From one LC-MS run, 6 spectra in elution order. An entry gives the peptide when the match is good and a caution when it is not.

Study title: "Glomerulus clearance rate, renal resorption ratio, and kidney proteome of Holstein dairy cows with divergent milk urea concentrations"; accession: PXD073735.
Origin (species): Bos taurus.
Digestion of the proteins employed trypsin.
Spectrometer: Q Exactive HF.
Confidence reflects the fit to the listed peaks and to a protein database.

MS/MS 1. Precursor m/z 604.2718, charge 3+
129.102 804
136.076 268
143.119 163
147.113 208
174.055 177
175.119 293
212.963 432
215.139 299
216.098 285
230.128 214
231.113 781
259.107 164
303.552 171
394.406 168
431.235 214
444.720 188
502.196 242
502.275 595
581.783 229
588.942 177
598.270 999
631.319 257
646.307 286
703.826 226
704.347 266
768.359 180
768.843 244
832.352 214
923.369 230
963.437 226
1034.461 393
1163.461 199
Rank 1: QFEDEKANW[Dioxidation]EAQQR
Confidence: high
Peak annotations:
ion	m/z
prec-H2O(3+)	598.270
y4	502.275
y8	1034.461
y1	175.119
y10(2+)	646.307
y5	631.319
b4-H2O	502.196
y9(2+)	581.783
y7	963.437
y11(2+)	703.826
y6-NH3	832.352
y3	431.235
b9-NH3	1163.461
b2-NH3	259.107

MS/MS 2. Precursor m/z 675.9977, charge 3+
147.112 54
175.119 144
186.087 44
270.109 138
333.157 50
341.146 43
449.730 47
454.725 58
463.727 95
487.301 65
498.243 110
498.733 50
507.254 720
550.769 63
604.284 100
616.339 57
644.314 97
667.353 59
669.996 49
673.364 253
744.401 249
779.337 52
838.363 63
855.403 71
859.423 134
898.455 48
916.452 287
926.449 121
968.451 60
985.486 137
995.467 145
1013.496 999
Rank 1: GW[Oxidation]LRDPNASPGDAGEQAIR
Confidence: moderate
Peak annotations:
ion	m/z
b9	1013.496
y10(2+)	507.254
y9	916.452
y6	673.364
y7	744.401
b9-H2O	995.467
y1	175.119
int PGD	270.109
a9	985.486
y8	859.423
b8	926.449
b9-H2O(2+)	498.243
b5	644.314
b8(2+)	463.727
b7	855.403
y4	487.301
y11(2+)	550.769
b8-H2O(2+)	454.725
y5	616.339
b9-NH3(2+)	498.733
prec-H2O(3+)	669.996
a8	898.455
y9-H2O(2+)	449.730
int NA	186.087
int PGDA	341.146

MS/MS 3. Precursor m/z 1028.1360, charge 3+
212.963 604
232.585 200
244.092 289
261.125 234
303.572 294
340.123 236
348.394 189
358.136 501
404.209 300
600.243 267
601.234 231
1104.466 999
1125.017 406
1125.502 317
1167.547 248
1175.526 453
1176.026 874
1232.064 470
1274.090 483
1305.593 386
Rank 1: ENNIM[Oxidation]ITSETNTEQNLKPEEETDQEK at M+2
Confidence: high
Peak annotations:
ion	m/z
y9	1104.466
y20(2+) M+1	1176.026
b3	358.136
y21(2+)	1232.064
y20(2+)	1175.526
y19(2+)	1125.017
y22(2+)	1305.593
y3	404.209
b2	244.092
b5-H2O	600.243
b3-H2O	340.123
int IM[Oxidation]	261.125
b5-NH3	601.234

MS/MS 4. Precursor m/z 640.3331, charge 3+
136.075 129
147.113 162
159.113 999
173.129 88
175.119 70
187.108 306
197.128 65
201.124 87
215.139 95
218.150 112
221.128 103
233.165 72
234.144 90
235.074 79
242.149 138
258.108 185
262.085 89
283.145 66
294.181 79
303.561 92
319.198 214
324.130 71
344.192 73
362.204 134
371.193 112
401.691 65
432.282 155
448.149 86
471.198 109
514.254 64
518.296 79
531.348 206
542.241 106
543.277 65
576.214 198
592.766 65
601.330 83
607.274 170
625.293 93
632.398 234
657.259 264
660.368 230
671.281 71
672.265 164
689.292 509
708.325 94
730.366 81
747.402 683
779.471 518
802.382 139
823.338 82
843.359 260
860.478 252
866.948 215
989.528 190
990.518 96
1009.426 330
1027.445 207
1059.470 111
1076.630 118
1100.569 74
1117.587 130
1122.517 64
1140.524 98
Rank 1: SVAFDHADPSIFTVLTAK
Confidence: very high
Peak annotations:
ion	m/z
a2	159.113
y7	779.471
b10-H2O	1009.426
b2	187.108
b8	843.359
y6	632.398
y16(2+)	866.948
y3	319.198
b10	1027.445
y5	531.348
y1	147.113
y4	432.282
y10	1076.630
y2	218.150
int AFDH	471.198
b11	1140.524
int LT	215.139
y2-NH3	201.124
int DHA	324.130
int LT-H2O	197.128
b11-H2O	1122.517

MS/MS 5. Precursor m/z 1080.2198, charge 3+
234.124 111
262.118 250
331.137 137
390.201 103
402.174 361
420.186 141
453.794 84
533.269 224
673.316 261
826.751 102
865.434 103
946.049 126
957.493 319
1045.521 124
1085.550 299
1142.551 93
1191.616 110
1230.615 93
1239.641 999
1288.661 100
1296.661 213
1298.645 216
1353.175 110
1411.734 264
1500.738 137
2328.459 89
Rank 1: NFSAIINPPQAC[Propionamide]ILAIGASEDRLVPADNEK at M+1
Confidence: high
Next best: NFSAIIN[Deamidated]PPQAC[Propionamide]ILAIGASEDRLVPADNEK (very low)
Peak annotations (best match):
ion	m/z
y23(2+)	1239.641
b4-H2O	402.174
y6	673.316
b2	262.118
b5	533.269
y24(2+)	1296.661
b4	420.186
y14	1500.738
b3-H2O	331.137
a2	234.124
y25(2+)	1353.175
y3	390.201
y23-H2O(2+)	1230.615

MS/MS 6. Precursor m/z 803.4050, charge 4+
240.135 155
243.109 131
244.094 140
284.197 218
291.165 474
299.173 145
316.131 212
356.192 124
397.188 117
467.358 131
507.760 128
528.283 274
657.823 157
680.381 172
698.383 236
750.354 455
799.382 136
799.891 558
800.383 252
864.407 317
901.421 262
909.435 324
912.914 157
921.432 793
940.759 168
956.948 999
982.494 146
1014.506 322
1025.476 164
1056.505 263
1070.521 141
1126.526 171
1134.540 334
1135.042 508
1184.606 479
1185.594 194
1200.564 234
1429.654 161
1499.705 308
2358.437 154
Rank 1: LGIPMSVLMGANIANEVADEKFC[Propionamide]ETTIGSK at M+1
Confidence: moderate
Next best: LGIPMSVLMGAN[Deamidated]IANEVADEKFC[Propionamide]ETTIGSK (very low)
Peak annotations (best match):
ion	m/z
y17(2+)	956.948
y16(2+)	921.432
y14(2+)	799.891
y21(2+) M+1	1135.042
b12	1184.606
y3	291.165
y13(2+)	750.354
y21(2+)	1134.540
y8	909.435
y15(2+)	864.407
y13	1499.705
int PMSVL	528.283
y9	1056.505
y22(3+)	800.383
b7	698.383
b3	284.197
int PMS	316.131
b7-H2O	680.381
y16-NH3(2+)	912.914
int ANI	299.173
y19(2+)	1070.521
int NE	244.094
int GAN	243.109
int GANI	356.192